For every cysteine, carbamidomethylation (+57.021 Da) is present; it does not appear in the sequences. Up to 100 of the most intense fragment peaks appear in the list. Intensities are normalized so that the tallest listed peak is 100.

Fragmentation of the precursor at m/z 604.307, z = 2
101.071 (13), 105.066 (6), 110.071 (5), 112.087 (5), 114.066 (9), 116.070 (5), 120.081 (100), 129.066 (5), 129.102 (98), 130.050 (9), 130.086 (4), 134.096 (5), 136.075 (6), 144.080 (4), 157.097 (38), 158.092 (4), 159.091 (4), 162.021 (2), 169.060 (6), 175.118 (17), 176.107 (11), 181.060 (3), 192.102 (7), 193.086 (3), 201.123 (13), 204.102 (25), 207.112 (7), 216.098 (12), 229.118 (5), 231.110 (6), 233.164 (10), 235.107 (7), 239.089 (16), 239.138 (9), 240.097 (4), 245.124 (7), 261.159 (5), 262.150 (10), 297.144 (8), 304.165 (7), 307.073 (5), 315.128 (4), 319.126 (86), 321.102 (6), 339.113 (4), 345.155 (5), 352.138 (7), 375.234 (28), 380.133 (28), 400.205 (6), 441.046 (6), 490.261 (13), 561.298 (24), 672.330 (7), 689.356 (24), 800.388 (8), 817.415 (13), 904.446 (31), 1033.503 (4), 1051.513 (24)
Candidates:
1. [+43.0058]-IFSQQADLSR 0.90
Chemical formula: C51H82N16O18; Bonds covered: 9 of 9; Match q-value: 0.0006; Observed mass: 1206.599 Da
Annotated peaks: y1 at 175.118 | y2 at 262.150 | y3 at 375.234 | y4 at 490.261 | y5 at 561.298 | y6 at 689.356 | y7 at 817.415 | y8 at 904.446 | y9 at 1051.513 | b1 at 157.097 | b2 at 304.165 | y1-NH3 at 158.092 | y2-NH3 at 245.124 | y6-NH3 at 672.330 | y7-NH3 at 800.388 | y7-H2O++ at 400.205 | a1 at 129.102 | int LS at 201.123 | int FS-CO at 207.112 | int SQ at 216.098 | int DL at 229.118 | int FS at 235.107 | int QAD at 315.128 | immonium Q at 101.071 | immonium R-NH3 at 112.087 | immonium F at 120.081

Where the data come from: Organism of origin: Rattus norvegicus. Conditions of this sample: method: nanoLC-MS/MS, data-dependent acquisition, label-free. Digestion of the proteins employed trypsin.